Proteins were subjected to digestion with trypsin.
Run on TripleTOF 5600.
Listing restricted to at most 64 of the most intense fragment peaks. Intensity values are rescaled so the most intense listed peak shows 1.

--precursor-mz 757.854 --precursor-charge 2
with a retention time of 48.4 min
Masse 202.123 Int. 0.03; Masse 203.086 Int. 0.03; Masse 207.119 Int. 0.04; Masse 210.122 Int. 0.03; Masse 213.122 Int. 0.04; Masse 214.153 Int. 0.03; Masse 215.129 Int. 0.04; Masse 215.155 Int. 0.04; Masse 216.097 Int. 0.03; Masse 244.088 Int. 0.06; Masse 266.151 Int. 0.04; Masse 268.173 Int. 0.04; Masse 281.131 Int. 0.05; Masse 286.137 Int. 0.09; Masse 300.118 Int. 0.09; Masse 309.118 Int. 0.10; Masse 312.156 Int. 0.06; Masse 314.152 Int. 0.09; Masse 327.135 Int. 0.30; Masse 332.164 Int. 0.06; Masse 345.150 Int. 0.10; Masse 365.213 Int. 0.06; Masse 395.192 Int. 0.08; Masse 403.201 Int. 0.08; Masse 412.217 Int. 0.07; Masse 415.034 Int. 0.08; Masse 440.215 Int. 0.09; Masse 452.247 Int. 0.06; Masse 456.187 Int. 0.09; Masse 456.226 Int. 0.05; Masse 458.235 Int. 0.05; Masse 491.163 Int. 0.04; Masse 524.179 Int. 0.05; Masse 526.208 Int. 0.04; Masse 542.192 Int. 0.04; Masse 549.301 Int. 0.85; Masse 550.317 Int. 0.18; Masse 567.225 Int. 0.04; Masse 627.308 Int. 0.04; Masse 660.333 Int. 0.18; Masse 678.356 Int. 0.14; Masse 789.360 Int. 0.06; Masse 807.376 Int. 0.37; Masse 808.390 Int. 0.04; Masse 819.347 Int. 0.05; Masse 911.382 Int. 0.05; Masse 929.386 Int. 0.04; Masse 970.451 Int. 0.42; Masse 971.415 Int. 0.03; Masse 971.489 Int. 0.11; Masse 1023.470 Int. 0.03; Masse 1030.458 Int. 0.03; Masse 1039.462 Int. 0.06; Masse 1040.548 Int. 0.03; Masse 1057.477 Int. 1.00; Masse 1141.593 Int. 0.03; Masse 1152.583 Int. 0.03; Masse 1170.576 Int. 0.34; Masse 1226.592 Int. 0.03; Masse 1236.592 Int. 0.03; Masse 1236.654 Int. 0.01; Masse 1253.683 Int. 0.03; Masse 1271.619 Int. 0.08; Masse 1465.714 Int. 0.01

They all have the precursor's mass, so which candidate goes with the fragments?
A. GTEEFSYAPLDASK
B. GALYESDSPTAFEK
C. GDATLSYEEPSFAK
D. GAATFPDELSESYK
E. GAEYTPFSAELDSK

The answer is C. Matched b and y ions by option: 0 for A, 0 for B, 10 for C, 1 for D and 0 for E.

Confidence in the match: 99%
Fragment ions:
y9: 1057.477
y5: 549.301
y8: 970.451
y7: 807.376
y10: 1170.576
b4-H2O: 327.135
y6-H2O: 660.333
y6: 678.356
b5-H2O: 440.215
y7-H2O++: 395.192
y11: 1271.619
y3: 365.213
y4: 452.247
b3: 244.088
y9-H2O: 1039.462
b8-H2O: 819.347
y11-H2O++: 627.308
a3: 216.097